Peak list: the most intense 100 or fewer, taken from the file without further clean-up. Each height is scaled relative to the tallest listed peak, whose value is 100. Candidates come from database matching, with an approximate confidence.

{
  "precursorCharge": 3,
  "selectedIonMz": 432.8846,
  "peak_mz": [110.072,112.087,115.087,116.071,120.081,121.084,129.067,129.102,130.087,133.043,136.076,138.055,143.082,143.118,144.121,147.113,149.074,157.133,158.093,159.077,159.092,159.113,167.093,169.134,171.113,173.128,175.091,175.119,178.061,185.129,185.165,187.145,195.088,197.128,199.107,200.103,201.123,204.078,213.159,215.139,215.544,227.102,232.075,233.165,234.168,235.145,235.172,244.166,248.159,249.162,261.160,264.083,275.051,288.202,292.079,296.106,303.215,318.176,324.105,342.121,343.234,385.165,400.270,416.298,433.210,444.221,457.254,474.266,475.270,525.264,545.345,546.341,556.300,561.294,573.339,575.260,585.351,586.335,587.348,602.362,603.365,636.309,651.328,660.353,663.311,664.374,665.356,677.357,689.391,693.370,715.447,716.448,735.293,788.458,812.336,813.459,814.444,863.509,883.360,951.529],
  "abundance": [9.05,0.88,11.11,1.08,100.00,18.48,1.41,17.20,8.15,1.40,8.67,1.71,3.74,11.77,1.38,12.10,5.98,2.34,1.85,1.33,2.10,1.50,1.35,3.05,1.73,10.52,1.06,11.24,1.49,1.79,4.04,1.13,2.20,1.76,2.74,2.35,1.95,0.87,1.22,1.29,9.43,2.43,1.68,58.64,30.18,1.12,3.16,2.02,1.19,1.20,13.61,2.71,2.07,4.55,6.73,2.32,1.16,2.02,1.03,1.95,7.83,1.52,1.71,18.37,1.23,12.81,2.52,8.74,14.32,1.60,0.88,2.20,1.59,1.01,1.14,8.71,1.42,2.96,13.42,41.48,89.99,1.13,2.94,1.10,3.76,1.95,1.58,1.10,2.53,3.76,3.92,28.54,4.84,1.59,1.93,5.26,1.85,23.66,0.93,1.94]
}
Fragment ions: H immonium at 110.072, a2 at 115.087, F immonium at 120.081, F immonium iso1 at 121.084, y1-H2O at 129.102, y1-NH3 at 130.087, b2 at 143.082, y1 at 147.113, int(M(+15.99)GH) at 342.121, y3 at 343.234, y5 at 587.348, y7 at 813.459
Sequences that fit: {"AAM(+15.99)GHPEPFPVK": "85%"}
Modifications: oxidation on M3 | Calculated mass: 1295.6332 Da | Matched intensity: 28% | Backbone bonds with an ion: 5 of 11 | Precursor neutral mass: 1295.632 Da | Order not shown by the fragments: M3-H5, P6-E7, P8-F9, P10-V11

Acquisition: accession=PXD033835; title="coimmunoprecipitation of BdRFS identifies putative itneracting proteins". Biological source: Brachypodium distachyon. The sample: material: leaf; health: healthy; extract: co-immunoprecipitation eluate, in-gel trypsin digest. enzyme=trypsin. Source instrument: Q Exactive HF. Note that fragments of known charge are reported as if singly charged.